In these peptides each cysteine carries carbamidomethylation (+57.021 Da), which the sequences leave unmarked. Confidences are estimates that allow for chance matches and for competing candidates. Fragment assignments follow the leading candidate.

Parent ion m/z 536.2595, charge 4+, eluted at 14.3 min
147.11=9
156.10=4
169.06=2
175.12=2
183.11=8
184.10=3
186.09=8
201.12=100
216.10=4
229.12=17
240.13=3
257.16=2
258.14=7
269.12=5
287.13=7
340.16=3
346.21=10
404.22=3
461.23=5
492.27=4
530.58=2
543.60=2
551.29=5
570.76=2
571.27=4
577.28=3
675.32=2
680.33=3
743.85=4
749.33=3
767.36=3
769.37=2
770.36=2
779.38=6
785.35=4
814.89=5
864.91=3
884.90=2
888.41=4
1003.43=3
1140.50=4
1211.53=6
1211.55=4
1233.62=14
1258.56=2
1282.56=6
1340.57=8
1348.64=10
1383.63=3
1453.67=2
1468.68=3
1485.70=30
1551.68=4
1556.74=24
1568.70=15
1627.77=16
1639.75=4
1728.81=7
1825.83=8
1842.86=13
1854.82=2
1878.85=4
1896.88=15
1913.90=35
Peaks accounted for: y3 at 346.21, y4 at 461.23, y13 at 1233.62, y14 at 1348.64, y15 at 1485.70, y16 at 1556.74, y17 at 1627.77, y18 at 1728.81, y18^2+ at 864.91, y19 at 1842.86, y20 at 1913.90, b2 at 229.12, b17 at 1568.70, y2-H2O at 257.16, y2-NH3 at 258.14, y15-NH3 at 1468.68, y16-NH3^2+ at 770.36, y19-NH3 at 1825.83, y20-NH3 at 1896.88, b17-NH3 at 1551.68, a2 at 201.12, int AN at 186.09, int NT at 216.10, int ANT-H2O at 269.12, int ANT at 287.13
Match: DLANTAAHDGRTGGSSGIDAQK
Assignment confidence: high
Elemental formula: C85H140N30O35
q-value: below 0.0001
Probably mixed in: LKPSNGDESEFTQR/3 at m/z 536.59, with y1 at 175.12, y3 at 404.22, y4 at 551.29, y5 at 680.33, y6 at 767.36

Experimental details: Sample from Sordaria macrospora. Protease used: trypsin.